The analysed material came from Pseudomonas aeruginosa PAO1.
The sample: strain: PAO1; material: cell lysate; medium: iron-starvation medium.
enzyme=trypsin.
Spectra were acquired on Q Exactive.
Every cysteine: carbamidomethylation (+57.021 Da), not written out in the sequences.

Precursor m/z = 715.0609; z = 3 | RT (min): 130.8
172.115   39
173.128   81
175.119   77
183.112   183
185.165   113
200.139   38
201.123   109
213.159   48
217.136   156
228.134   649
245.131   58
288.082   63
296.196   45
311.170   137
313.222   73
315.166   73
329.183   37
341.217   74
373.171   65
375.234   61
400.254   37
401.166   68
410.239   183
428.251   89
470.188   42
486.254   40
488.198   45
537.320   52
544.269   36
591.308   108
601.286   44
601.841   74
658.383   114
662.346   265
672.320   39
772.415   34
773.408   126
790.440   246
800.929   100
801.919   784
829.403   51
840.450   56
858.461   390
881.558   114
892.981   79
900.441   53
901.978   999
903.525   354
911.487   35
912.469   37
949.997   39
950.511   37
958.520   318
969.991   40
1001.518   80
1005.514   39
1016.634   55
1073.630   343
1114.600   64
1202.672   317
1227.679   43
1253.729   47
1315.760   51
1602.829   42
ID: GAVISLGDDIEGILKASEISR [99%]
Modified residues: none
Molecular formula: C92H159N25O33
Monoisotopic mass: 2142.1532 Da
Intensity explained: 79%
Bond coverage: 14 of 20
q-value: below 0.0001
From protein: Small ribosomal subunit protein bS1 (rpsA, Q9HZ71)
Protein positions: 465-485
Organism: Pseudomonas aeruginosa
Observed mass: 2142.161 Da
Order not fixed by the main ion series: G1-V3, G12-I13, S17-E18, I19-S20
Assignments:
- y1, 175.119
- y3, 375.234
- y5, 591.308
- y6, 662.346
- y7, 790.440
- y8, 903.525
- y10, 1073.630
- y10++, 537.320
- y11, 1202.672
- y11++, 601.841
- y12, 1315.760
- y12++, 658.383
- y14++, 773.408
- y15, 1602.829
- y15++, 801.919
- y16++, 858.461
- y17++, 901.978
- y18++, 958.520
- b3, 228.134
- b4, 341.217
- b5, 428.251
- y18-NH3++, 949.997
- b5-H2O, 410.239
- a3, 200.139
- a4, 313.222
- a5, 400.254
- IS-CO internal, 173.128
- IS-H2O internal, 183.112
- VI-CO internal, 185.165
- IS internal, 201.123
- VI internal, 213.159
- GDD internal, 288.082
- SLGD internal, 373.171
- LGDD internal, 401.166